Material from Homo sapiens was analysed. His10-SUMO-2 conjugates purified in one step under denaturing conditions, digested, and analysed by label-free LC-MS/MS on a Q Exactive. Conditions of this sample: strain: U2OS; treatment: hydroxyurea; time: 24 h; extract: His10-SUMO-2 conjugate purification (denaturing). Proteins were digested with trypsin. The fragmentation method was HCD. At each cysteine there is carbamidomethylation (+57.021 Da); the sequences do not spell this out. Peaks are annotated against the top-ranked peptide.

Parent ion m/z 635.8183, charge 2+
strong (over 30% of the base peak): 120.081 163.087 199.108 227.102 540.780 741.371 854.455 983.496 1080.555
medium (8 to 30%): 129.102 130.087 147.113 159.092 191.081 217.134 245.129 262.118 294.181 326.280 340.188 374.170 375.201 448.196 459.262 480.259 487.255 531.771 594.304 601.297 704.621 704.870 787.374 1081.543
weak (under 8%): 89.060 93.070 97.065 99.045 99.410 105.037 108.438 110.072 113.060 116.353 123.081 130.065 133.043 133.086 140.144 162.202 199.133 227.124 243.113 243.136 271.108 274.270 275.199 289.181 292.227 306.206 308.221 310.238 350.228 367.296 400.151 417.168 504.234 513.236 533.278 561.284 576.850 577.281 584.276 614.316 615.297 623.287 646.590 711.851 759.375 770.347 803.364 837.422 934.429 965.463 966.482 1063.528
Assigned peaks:
147.113  y1
294.181  y2
480.259  y3
594.304  y4
741.371  y5
854.455  y6
983.496  y7
1080.555  y8
540.780  y8 2+
191.081  b1
129.102  y1-H2O
130.087  y1-NH3
577.281  y4-NH3
837.422  y6-NH3
1063.528  y8-NH3
531.771  y8-H2O 2+
163.087  a1
199.108  int PE-CO
227.102  int PE
243.136  int EL
262.118  int FN
340.188  int PEL
375.201  int LFN
448.196  int FNW
487.255  int PELF
561.284  int LFNW
601.297  int PELFN
787.374  int PELFNW
120.081  F immonium
159.092  W immonium
Assignment: [Carbamyl]-FPELFNWFK - 99%
Molecular formula: C65H83N13O14
Neutral mass: 1269.622 Da
Order taken from the database: none